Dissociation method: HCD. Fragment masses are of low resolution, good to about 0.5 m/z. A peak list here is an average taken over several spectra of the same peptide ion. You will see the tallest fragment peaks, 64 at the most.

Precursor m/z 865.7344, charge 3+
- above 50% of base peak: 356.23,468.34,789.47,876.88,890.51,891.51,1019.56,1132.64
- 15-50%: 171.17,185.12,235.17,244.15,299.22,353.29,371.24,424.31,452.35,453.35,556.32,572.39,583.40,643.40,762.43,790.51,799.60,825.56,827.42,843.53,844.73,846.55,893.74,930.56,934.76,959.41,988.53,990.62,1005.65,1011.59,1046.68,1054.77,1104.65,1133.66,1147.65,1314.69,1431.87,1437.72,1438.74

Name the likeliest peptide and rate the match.
* LGNALMQDPAM[Oxidation]SSMLETFSSPSHK (90%)
* LGNALMQDPAMSSM[Oxidation]LETFSSPSHK (5%)
These differ only in where the modification sits.

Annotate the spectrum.
371.24: y3+, 468.34: y4+, 789.47: y7+, 890.51: y8+, 1019.56: y9+, 1132.64: y10+, 1437.72: y13+, 876.88: y16++, 934.76: y17++, 171.17: b2+, 356.23: b4+, 843.53: b8+, 1011.59: b10+, 353.29: y3-H2O+, 452.35: b5-NH3+, 583.40: b6-NH3+, 825.56: b8-H2O+, 1314.69: b13-H2O+, 844.73: b16-H2O++, 572.39: a6+, 790.51: y7+ 13C, 891.51: y8+ 13C, 1133.66: y10+ 13C, 1438.74: y13+ 13C

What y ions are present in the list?
y3, y4, y7, y8, y9, y10, y13, y16 and y17.